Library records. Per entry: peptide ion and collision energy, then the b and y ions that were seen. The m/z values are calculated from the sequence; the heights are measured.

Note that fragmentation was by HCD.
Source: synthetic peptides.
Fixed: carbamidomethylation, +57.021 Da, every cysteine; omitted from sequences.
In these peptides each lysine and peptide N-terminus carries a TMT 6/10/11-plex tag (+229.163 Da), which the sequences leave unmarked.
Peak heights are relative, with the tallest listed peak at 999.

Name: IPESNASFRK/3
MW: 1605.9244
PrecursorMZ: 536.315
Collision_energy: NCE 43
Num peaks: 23
340.226 20 y3²⁺
343.254 729 b1
376.276 420 y1
383.742 30 y4²⁺
419.261 30 y5²⁺
440.307 10 b2
476.282 30 y6²⁺
519.798 230 y7²⁺
569.350 220 b3
584.320 50 y8²⁺
616.335 40 b9²⁺
632.846 999 y9²⁺
656.382 110 b4
766.477 20 y4
770.425 90 b5
837.514 10 y5
841.462 30 b6
928.494 20 b7
951.557 10 y6
1038.589 50 y7
1075.562 10 b8
1167.632 20 y8
1264.685 50 y9

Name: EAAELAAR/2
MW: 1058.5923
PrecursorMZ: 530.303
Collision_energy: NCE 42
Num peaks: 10
175.119 989 y1
246.156 60 y2
317.193 70 y3
359.213 270 b1
430.277 290 y4
501.287 300 b3
630.330 999 b4
701.394 270 y7
743.414 400 b5
814.451 260 b6

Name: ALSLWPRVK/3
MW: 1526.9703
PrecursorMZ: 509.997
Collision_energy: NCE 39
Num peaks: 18
301.207 220 b1
364.753 200 y4²⁺
376.276 350 y1
414.291 150 b2
457.792 70 y5²⁺
475.344 340 y2
501.323 599 b3
514.334 50 y6²⁺
527.324 230 b7²⁺
557.850 110 y7²⁺
576.858 30 b8²⁺
614.407 999 b4
631.445 20 y3
728.498 70 y4
800.487 140 b5
897.540 30 b6
914.577 40 y5
1114.693 20 y7

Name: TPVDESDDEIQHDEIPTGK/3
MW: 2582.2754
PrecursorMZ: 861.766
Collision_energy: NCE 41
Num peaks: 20
331.218 340 b1
376.276 260 y1
428.271 10 b2
433.297 220 y2
527.339 180 b3
534.345 130 y3
631.398 999 y4
642.366 300 b4
744.482 80 y5
771.409 110 b5
855.886 50 b13²⁺
858.441 40 b6
873.524 60 y6
973.468 90 b7
988.551 70 y7
1088.495 240 b8
1125.610 30 y8
1217.537 240 b9
1330.621 60 b10
1458.680 40 b11

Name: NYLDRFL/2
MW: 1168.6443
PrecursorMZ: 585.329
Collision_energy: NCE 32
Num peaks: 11
132.102 120 y1
279.170 170 y2
344.213 230 b1
435.271 779 y3
446.248 999 b5²⁺
507.276 240 b2
519.782 130 b6²⁺
620.361 320 b3
663.382 130 y5
735.387 769 b4
826.446 150 y6

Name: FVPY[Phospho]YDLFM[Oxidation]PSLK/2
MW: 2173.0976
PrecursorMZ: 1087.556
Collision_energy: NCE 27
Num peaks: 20
376.276 110 y1
377.239 200 b1
476.307 999 b2
489.360 30 y2
673.445 230 y4
816.389 10 b4
820.480 30 y5
849.906 50 y11²⁺
899.440 20 y12²⁺
967.548 20 y6
979.453 20 b5
1080.632 90 y7
1094.480 110 b6
1195.659 10 y8
1207.564 20 b7
1354.632 30 b8
1501.668 60 b9
1698.805 250 y11
1797.874 30 y12
1798.836 40 b12

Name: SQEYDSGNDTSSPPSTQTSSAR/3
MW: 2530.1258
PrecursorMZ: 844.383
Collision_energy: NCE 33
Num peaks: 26
175.119 20 y1
333.188 20 y3
420.220 30 y4
445.261 30 b2
467.733 120 y9²⁺
516.259 999 y10²⁺
521.268 50 y5
559.775 40 y11²⁺
574.303 110 b3
649.326 40 y6
737.367 130 b4
750.374 30 y7
837.406 60 y8
852.394 210 b5
934.459 260 y9
939.426 100 b6
996.447 80 b7
1031.512 589 y10
1110.490 70 b8
1118.544 100 y11
1205.576 90 y12
1225.517 70 b9
1306.623 20 y13
1326.565 20 b10
1413.597 30 b11
1500.629 70 b12